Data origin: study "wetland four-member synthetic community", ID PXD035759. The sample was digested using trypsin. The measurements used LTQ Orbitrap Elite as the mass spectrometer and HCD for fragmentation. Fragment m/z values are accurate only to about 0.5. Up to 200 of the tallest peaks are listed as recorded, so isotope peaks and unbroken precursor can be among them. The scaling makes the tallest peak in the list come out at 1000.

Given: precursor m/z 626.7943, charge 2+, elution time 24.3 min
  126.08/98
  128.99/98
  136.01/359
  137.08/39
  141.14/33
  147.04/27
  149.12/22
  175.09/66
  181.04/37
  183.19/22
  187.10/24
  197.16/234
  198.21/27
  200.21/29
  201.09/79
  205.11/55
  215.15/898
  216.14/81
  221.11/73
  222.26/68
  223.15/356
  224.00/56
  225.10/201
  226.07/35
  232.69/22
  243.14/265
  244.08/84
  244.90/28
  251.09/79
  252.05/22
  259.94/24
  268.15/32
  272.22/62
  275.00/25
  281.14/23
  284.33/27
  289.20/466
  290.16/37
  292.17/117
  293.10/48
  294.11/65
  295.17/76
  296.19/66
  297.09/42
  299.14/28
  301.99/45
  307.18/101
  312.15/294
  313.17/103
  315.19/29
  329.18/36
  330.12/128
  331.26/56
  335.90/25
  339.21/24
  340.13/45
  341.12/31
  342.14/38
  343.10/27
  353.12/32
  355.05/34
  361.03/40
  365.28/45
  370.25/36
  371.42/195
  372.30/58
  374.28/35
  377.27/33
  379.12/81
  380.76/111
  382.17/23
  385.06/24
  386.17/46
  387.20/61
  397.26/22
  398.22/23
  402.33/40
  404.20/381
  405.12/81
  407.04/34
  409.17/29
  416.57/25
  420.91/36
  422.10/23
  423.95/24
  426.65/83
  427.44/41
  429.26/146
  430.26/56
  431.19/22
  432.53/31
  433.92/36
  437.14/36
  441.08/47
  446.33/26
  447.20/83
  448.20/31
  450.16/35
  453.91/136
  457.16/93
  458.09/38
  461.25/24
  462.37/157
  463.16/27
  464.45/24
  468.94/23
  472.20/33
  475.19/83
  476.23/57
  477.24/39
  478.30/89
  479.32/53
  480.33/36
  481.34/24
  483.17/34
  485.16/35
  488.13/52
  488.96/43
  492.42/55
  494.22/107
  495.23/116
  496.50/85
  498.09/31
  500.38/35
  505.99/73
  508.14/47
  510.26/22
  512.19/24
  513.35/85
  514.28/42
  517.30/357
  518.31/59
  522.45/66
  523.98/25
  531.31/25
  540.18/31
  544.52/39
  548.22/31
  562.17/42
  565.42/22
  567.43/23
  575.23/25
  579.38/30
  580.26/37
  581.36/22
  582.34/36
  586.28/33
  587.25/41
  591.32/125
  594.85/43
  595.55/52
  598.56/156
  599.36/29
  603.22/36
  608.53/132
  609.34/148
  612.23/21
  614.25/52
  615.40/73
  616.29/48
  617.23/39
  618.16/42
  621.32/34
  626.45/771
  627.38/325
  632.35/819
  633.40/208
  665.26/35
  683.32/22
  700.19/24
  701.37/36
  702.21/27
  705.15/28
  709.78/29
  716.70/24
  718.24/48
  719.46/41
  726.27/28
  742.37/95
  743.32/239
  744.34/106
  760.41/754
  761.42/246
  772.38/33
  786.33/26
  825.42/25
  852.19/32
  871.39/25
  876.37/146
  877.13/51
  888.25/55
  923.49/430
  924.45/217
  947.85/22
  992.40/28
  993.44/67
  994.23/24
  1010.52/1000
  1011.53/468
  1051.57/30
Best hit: ELSYQDIDNR
Estimated confidence: 99%
Precursor mass error: +0.7 ppm | Share of listed intensity explained: 47% | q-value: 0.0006 | Protein: endopeptidase La (Ccel_0802, B8I823) | Observed mass: 1251.574 Da | Order not shown by the fragments: E1-L2
Peak identities:
| m/z | ion |
|---|---|
| 136.01 | imm(Y) |
| 175.09 | y1 |
| 215.15 | a2 |
| 225.10 | b2-H2O |
| 243.14 | b2 |
| 289.20 | y2 |
| 312.15 | b3-H2O |
| 330.12 | b3 |
| 380.76 | y6 2+ |
| 404.20 | y3 |
| 405.12 | y3 iso1 |
| 462.37 | y7 2+ |
| 475.19 | b4-H2O |
| 517.30 | y4 |
| 518.31 | y4 iso1 |
| 621.32 | b5 |
| 632.35 | y5 |
| 633.40 | y5 iso1 |
| 742.37 | y6-H2O |
| 743.32 | y6-NH3 |
| 744.34 | y6-NH3 iso1 |
| 760.41 | y6 |
| 761.42 | y6 iso1 |
| 923.49 | y7 |
| 924.45 | y7 iso1 |
| 1010.52 | y8 |
| 1011.53 | y8 iso1 |